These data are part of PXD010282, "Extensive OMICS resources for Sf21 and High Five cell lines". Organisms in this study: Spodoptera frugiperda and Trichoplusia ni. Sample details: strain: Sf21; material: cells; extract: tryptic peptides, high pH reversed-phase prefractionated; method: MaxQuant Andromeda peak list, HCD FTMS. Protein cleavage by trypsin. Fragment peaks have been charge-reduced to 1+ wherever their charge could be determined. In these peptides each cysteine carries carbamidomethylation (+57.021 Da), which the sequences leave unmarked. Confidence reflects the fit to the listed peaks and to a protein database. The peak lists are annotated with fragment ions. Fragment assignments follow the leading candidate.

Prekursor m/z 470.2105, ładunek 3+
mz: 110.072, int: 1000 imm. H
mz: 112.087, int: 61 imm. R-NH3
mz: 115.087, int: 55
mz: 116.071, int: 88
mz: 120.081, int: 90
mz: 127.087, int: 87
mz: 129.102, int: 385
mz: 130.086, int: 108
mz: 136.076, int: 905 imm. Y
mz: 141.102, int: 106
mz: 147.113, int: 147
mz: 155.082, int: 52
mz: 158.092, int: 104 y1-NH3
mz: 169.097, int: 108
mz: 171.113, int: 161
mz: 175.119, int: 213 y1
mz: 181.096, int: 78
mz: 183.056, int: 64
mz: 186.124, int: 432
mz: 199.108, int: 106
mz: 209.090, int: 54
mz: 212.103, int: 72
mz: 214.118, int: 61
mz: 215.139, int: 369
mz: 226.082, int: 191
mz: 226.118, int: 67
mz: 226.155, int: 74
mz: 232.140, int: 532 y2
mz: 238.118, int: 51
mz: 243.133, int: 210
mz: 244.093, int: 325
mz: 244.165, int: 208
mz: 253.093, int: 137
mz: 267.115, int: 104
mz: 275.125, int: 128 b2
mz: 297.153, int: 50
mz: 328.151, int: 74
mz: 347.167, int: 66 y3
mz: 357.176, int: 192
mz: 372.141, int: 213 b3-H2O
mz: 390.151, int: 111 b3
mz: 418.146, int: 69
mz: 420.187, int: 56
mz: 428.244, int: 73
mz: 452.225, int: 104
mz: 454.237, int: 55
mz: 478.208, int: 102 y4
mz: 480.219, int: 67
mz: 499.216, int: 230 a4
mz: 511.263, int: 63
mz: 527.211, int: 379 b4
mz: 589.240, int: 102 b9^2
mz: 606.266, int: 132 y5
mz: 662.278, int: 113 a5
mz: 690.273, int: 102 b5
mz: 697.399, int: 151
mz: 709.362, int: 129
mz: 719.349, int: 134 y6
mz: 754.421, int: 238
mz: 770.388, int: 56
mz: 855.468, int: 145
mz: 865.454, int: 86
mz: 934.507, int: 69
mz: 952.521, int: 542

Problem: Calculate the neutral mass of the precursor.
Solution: 1407.610 Da [(m/z − 1.00728) × 3].

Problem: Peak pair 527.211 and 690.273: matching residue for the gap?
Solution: They sit 163.062 apart, and that matches tyrosine (Y) (residue mass 163.063).

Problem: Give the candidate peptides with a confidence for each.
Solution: HHDHYLQMDGR, probability 0.99

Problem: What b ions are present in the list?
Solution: b2, b3, b4, b5 and b9.

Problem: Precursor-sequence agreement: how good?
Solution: Calculated m/z 470.2107 implies an error of -0.4 ppm.